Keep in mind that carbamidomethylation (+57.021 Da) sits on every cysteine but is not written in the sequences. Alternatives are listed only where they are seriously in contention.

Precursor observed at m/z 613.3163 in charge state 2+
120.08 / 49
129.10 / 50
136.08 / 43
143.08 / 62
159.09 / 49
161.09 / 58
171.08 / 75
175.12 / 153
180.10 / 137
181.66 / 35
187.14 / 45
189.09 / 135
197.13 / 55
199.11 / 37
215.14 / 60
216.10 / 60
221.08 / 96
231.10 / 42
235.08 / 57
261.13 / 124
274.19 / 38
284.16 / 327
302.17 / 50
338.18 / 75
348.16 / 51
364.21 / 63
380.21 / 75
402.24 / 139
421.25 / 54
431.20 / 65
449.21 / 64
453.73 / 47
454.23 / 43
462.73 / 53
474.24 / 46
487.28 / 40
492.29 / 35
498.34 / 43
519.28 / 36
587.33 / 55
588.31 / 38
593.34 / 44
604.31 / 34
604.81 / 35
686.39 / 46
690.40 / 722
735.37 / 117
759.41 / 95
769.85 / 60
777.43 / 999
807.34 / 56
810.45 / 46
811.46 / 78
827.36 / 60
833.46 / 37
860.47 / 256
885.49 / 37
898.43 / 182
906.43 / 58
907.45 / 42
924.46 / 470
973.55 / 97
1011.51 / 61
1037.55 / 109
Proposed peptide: STLM[+15.9949]SPTAFVR
Probability: 99%
PTMs: oxidation on M4
Calculated monoisotopic mass: 1224.6173 Da
Bond coverage: 9 of 10
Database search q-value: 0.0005
Protein match: Acyl-AMP synthetase (fadD31, I6Y7V6)
Location: 263-273
Observed mass: 1224.618 Da
Termini: one end was not made by the enzyme
Residues the ladder does not order: S1-T2
Peaks accounted for: 120.08 -> immonium F, 161.09 -> a2, 171.08 -> b2-H2O, 175.12 -> y1, 187.14 -> int TL-CO, 189.09 -> b2, 197.13 -> int TL-H2O, 199.11 -> int PT, 215.14 -> int TL, 235.08 -> int M[+15.9949]S, 261.13 -> int LM[+15.9949], 274.19 -> y2, 284.16 -> b3-H2O, 302.17 -> b3, 348.16 -> int LM[+15.9949]S, 380.21 -> y7-H2O²⁺, 421.25 -> y3, 431.20 -> b4-H2O, 449.21 -> b4, 453.73 -> y8-H2O²⁺, 454.23 -> y8-NH3²⁺, 462.73 -> y8²⁺, 487.28 -> y9-CH4SO²⁺, 492.29 -> y4, 519.28 -> y9²⁺, 593.34 -> y5, 604.31 -> parent-H2O²⁺, 604.81 -> parent-NH3²⁺, 690.40 -> y6, 759.41 -> y7-H2O, 777.43 -> y7, 860.47 -> y8-CH4SO, 924.46 -> y8, 973.55 -> y9-CH4SO, 1037.55 -> y9

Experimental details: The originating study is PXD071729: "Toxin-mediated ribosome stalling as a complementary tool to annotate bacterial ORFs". Sample organism: Mycobacterium tuberculosis H37Rv. Protease used: trypsin. What were the spectra measured on? Orbitrap Eclipse.